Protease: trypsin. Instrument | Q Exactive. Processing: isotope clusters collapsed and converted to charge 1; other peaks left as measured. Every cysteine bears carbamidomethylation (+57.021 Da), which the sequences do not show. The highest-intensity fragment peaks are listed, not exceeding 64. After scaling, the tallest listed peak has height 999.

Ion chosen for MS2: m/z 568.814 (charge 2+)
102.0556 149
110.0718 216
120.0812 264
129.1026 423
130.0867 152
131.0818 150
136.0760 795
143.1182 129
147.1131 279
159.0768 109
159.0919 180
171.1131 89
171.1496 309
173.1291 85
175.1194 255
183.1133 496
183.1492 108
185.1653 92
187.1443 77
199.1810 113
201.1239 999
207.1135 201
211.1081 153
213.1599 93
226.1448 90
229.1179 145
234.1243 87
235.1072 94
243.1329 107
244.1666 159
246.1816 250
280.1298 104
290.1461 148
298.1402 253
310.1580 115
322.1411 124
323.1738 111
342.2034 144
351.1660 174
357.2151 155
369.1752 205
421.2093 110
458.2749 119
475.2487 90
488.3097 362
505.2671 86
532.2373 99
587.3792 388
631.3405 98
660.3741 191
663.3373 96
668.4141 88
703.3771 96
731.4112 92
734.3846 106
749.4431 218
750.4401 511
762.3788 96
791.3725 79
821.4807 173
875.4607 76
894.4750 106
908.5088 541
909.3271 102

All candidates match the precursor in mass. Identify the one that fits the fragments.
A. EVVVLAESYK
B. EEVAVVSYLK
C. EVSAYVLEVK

EVSAYVLEVK, option C. The counts of b and y ions that match are 3 for A, 1 for B and 8 for C.

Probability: 99%
What each peak is: [(147.1131, "y1"), (246.1816, "y2"), (488.3097, "y4"), (587.3792, "y5"), (750.4401, "y6"), (821.4807, "y7"), (908.5088, "y8"), (229.1179, "b2"), (129.1026, "y1-H2O"), (130.0867, "y1-NH3"), (357.2151, "y3-H2O"), (211.1081, "b2-H2O"), (298.1402, "b3-H2O"), (369.1752, "b4-H2O"), (532.2373, "b5-H2O"), (102.0556, "a1"), (201.1239, "a2"), (131.0818, "int. SA-CO"), (159.0768, "int. SA"), (185.1653, "int. VL-CO"), (207.1135, "int. AY-CO"), (213.1599, "int. VL"), (235.1072, "int. AY"), (243.1329, "int. LE"), (322.1411, "int. SAY"), (342.2034, "int. VLE"), (421.2093, "int. VSAY"), (505.2671, "int. YVLE"), (136.0760, "imm Y")]